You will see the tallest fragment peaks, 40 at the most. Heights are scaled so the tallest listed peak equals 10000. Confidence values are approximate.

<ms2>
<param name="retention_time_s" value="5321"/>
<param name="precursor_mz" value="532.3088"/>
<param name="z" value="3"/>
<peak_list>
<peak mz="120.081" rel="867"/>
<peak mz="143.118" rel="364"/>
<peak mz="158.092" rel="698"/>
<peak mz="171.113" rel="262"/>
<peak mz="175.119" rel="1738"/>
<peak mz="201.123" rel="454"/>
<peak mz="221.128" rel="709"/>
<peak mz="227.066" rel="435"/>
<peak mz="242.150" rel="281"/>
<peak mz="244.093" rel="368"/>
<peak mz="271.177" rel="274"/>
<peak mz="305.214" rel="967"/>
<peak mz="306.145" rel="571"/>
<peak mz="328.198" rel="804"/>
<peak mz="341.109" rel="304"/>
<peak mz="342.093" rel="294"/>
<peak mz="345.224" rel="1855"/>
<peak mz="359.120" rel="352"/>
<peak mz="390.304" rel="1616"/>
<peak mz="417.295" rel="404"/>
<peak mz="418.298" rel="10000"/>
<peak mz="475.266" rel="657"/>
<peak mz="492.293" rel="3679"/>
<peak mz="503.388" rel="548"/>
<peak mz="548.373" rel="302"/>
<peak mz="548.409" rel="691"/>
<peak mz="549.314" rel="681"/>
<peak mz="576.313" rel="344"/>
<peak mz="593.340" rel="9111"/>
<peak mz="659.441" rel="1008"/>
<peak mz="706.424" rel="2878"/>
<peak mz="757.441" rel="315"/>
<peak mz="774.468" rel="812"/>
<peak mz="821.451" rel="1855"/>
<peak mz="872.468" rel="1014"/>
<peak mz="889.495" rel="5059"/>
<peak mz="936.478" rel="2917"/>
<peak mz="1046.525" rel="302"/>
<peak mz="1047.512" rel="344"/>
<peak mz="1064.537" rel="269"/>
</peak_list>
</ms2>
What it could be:
  (tmtpro)-LLQDDITFGLR, 0.99
Molecular formula: C66[13C]7H120N16[15N]2O21
Theoretical neutral mass: 1593.9051 Da
Precursor mass error: -0.3 ppm
Protein: Protein piccolo (Pclo, Q9JKS6)
Location: 4182-4192
Protein's organism: Rattus norvegicus
Neutral mass: 1593.905 Da
Order not fixed by the main ion series: G9-L10
Assigned peaks: 175.119 -> y1, 345.224 -> y3, 492.293 -> y4, 593.340 -> y5, 706.424 -> y6, 821.451 -> y7, 936.478 -> y8, 1064.537 -> y9, 418.298 -> b1, 659.441 -> b3, 774.468 -> b4, 889.495 -> b5, 158.092 -> y1-NH3, 271.177 -> y2-NH3, 328.198 -> y3-NH3, 475.266 -> y4-NH3, 576.313 -> y5-NH3, 1046.525 -> y9-H2O, 1047.512 -> y9-NH3, 757.441 -> b4-NH3, 872.468 -> b5-NH3, 390.304 -> a1, 503.388 -> a2, 143.118 -> internal GL-CO, 171.113 -> internal GL, 242.150 -> internal LQ, 244.093 -> internal QD, 306.145 -> internal TFG, 359.120 -> internal QDD, 120.081 -> imm(F), 305.214 -> cleaved tag

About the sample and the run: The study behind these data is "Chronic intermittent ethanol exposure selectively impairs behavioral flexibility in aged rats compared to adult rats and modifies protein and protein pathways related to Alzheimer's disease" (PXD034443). Material from Rattus norvegicus was analysed. Proteolytic enzyme: trypsin. MS used: Q Exactive HF.